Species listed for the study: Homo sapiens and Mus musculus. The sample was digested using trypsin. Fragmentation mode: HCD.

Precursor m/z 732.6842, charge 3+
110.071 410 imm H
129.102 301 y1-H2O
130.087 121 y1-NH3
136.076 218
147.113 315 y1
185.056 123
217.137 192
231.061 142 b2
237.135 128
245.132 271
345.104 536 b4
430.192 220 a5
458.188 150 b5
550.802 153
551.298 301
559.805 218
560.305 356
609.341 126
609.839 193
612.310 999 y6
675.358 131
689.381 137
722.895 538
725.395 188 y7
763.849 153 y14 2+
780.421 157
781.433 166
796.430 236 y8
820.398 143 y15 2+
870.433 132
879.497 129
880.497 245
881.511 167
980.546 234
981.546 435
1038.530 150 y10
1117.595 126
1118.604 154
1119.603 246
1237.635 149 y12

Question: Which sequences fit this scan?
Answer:
1. DDGGIVIC[Carbamidomethyl]EAQNQALPSGHSK, probability 0.99

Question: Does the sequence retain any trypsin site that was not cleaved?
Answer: Zero.

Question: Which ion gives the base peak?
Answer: The ion at m/z 612.310 is y6, corresponding to the last 6 residues (PSGHSK), charge 1+.

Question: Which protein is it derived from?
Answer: Cell adhesion molecule 4 (Cadm4, Q8R464, Mus musculus), residues 192 to 212.

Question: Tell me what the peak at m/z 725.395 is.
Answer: The signal at m/z 725.395 is annotated y7: the last 7 residues (LPSGHSK), charge 1+.